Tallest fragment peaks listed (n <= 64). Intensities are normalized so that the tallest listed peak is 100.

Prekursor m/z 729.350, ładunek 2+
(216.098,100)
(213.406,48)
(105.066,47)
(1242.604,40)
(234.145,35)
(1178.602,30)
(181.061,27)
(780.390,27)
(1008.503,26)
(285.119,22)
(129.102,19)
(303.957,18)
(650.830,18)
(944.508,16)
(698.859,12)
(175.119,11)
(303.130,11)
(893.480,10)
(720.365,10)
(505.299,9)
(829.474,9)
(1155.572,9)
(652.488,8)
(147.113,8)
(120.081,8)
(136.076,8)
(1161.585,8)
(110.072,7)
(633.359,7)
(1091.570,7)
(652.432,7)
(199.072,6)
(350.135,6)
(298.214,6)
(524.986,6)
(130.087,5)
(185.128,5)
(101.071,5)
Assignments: y1 +K = 147.113, y2 +S = 234.145, y5 +SAI = 505.299, y6 +Q = 633.359, y7 +M(+15.99) = 780.390, y8 +I = 893.480, y9 +D = 1008.503, y10 +F = 1155.572, y11 +S = 1242.604, b2 +SQ = 216.098, b3 +S = 303.130, y1-H2O = 129.102, y1-NH3 = 130.087, y8-CH4SO = 829.474, y9-CH4SO = 944.508, y10-CH4SO = 1091.570, y11-CH4SO = 1178.602, b2-NH3 = 199.072, b3-H2O = 285.119, internal AI = 185.128, internal SFD = 350.135, imm. Q = 101.071, imm. F = 120.081
Best match: SQSFDIM(+15.99)QSAISK
Match confidence: near certain, 99%
Mods: oxidation on M7
Chemical formula: C61H100N16O23S
Calculated mass: 1456.6868 Da
Intensity explained: 64%
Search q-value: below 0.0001
Protein match: Testis-expressed protein 10 (Tex10, Q3URQ0)
Position in protein: 746-758
Taxon: Mus musculus
Order taken from the database: S1-Q2, S9-I11

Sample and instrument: The biological source of the sample is Mus musculus. For digestion, trypsin was used. Spectra from Q Exactive HF.